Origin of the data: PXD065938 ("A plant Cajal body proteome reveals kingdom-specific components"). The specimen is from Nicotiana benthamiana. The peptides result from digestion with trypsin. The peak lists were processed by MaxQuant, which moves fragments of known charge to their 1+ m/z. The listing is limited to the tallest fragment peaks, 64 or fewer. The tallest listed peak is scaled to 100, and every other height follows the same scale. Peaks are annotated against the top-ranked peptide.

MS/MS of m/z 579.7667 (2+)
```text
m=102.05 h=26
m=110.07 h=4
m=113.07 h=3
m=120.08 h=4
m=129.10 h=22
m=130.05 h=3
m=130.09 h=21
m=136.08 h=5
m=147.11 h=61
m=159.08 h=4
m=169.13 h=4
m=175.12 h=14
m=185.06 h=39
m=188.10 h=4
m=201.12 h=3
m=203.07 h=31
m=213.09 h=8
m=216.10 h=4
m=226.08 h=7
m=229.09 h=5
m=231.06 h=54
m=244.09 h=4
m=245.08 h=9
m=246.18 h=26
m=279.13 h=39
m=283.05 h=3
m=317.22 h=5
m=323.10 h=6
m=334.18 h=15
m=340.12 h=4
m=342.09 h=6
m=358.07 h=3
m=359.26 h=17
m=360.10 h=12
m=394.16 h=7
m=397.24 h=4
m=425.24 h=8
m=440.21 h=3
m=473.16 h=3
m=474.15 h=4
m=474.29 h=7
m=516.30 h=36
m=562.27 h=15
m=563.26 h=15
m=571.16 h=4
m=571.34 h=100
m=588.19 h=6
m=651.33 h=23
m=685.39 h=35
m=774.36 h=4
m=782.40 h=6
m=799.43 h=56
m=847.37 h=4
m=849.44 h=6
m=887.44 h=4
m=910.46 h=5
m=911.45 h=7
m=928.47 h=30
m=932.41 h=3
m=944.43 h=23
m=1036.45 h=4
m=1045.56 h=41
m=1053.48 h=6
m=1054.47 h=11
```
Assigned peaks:
102.05 → E immonium
129.10 → y1-H2O
130.09 → y1-NH3
147.11 → y1
203.07 → a2
213.09 → PD internal
216.10 → EN-CO internal
226.08 → EN-H2O internal
229.09 → NN internal
231.06 → b2
244.09 → EN internal
245.08 → DE internal
246.18 → y2
342.09 → b3-H2O
359.26 → y3
360.10 → b3
425.24 → PDLV internal
440.21 → NPDL internal
473.16 → DENN internal
474.15 → b4
474.29 → y4
571.16 → b5-NH3
571.34 → y5
588.19 → b5
685.39 → y6
782.40 → y7-NH3
799.43 → y7
910.46 → y8-H2O
911.45 → y8-NH3
928.47 → y8
ID: DDENNPDLVK
Match probability: 0.99
Modifications: none | Formula: C47H75N13O21 | Precursor mass error: -1.0 ppm | Intensity explained: 61% | Measured neutral mass: 1157.519 Da | Order taken from the database: none